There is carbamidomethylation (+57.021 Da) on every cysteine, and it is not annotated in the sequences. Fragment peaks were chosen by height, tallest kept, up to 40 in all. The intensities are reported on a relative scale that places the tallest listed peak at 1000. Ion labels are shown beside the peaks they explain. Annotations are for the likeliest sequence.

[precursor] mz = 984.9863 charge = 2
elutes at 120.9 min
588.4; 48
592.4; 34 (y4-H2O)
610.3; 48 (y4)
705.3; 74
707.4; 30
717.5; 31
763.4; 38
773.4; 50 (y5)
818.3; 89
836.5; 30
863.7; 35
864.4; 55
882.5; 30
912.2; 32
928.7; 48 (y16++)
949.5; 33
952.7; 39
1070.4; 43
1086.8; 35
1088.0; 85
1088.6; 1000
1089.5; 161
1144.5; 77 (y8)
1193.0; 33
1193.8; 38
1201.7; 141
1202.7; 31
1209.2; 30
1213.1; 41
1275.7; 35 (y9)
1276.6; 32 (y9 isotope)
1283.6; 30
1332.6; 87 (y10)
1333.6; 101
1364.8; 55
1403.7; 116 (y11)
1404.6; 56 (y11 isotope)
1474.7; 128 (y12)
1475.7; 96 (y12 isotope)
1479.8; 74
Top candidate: LPANVAAGMEELYWNYK
Conf.: fairly confident
PTMs: none | Theoretical neutral mass: 1967.9451 Da | Error: +6.6 ppm | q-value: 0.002 | Observed mass: 1967.958 Da

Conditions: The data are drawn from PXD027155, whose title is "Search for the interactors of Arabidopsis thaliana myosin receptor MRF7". Organism: Arabidopsis thaliana. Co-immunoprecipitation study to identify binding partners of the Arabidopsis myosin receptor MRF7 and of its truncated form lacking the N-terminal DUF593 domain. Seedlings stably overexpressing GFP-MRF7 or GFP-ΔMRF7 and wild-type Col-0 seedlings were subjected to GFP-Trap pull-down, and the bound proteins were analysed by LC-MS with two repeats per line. Experimental condition: strain: Col-0; material: whole seedlings; genotype: overexpression of GFP-MRF7; treatment: GFP-Trap pull-down; time: 2 weeks; medium: half-strength MS agar; extract: GFP-Trap co-immunoprecipitate, in-gel trypsin digest. For digestion, trypsin was used. Run on LTQ Orbitrap Velos, fragmented with CID. Fragment m/z values are accurate only to about 0.5.